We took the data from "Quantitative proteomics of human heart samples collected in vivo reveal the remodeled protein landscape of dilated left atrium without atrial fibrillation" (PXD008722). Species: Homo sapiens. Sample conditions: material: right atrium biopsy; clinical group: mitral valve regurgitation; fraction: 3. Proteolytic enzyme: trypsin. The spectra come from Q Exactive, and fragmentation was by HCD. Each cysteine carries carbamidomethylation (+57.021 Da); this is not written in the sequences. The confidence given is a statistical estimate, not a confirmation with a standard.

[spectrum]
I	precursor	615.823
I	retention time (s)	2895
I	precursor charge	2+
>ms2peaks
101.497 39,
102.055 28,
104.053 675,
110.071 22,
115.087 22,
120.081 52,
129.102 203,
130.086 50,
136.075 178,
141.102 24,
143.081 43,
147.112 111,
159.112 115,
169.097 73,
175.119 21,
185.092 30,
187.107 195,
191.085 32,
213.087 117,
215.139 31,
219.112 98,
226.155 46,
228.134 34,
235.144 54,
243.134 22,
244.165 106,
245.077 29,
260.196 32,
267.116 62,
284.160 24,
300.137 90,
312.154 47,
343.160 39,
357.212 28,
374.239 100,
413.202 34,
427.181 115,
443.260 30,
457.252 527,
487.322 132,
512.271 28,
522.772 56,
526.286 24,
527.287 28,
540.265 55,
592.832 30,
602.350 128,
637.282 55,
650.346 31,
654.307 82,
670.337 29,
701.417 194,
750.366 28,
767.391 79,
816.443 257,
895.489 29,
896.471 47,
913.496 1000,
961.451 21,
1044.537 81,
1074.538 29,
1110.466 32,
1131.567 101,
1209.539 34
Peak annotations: 147.112 y1+ +K, 260.196 y2+ +L, 374.239 y3+ +N, 487.322 y4+ +L, 602.350 y5+ +D, 701.417 y6+ +V, 816.443 y7+ +D, 913.496 y8+ +P, 457.252 y8++, 1044.537 y9+ +M, 522.772 y9++, 1131.567 y10+ +S, 187.107 b2+ +VS, 129.102 y1-H2O+, 130.086 y1-NH3+, 357.212 y3-NH3+, 895.489 y8-H2O+, 896.471 y8-NH3+, 169.097 b2-H2O+, 300.137 b3-H2O+, 159.112 a2+, 185.092 int. PD-CO, 213.087 int. PD, 228.134 int. LN, 312.154 int. PDV, 343.160 int. DLN, 427.181 int. PDVD, 540.265 int. PDVDL, 654.307 int. PDVDLN, 104.053 Imm-M
Peptide candidates: {"VSMPDVDLNLK": 0.99}
Modified residues: none
Monoisotopic mass: 1229.6326 Da
Taxon: Homo sapiens
Residues whose order the peaks leave open: none